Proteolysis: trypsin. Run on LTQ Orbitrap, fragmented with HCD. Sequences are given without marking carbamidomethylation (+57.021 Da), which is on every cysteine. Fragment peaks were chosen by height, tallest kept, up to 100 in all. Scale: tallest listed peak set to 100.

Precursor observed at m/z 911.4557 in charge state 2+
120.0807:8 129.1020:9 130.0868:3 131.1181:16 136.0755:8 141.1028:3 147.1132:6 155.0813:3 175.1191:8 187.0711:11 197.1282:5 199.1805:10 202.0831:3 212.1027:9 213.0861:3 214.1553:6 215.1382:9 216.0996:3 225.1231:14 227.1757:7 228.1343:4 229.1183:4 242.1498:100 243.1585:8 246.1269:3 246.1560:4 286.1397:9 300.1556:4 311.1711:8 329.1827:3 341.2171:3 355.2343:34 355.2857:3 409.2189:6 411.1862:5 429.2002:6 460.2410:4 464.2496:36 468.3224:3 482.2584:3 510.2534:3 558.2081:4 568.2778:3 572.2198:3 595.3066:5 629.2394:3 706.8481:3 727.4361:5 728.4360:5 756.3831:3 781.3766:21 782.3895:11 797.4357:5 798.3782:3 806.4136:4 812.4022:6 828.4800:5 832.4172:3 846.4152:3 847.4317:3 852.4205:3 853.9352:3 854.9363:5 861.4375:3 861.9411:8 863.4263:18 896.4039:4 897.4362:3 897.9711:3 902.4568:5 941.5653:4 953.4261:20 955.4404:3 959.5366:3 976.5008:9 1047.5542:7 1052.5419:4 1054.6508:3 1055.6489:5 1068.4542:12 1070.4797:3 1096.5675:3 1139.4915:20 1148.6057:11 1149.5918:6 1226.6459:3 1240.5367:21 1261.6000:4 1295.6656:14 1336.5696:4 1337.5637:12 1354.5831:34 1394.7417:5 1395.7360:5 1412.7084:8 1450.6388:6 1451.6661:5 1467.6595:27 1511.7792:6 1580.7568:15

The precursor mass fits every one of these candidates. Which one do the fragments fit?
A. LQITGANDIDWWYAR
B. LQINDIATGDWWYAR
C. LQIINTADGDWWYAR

Answer: C
Tally of matched b and y ions: 10 for A, 11 for B and 15 for C.

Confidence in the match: 0.99
Fragment assignments: 136.0755 Y immonium, 175.1191 y1, 187.0711 int AD, 199.1805 int II-CO, 214.1553 a2, 216.0996 int NT, 225.1231 b2-NH3, 227.1757 int II, 228.1343 int IN, 242.1498 b2, 246.1560 y2, 311.1711 int INT-H2O, 329.1827 int INT, 341.2171 int IIN, 355.2343 b3, 409.2189 y3, 468.3224 b4, 781.3766 y5, 896.4039 y6, 953.4261 y7, 1068.4542 y8, 1139.4915 y9, 1240.5367 y10, 1336.5696 y11-H2O, 1337.5637 y11-NH3, 1354.5831 y11, 1450.6388 y12-NH3, 1467.6595 y12, 1580.7568 y13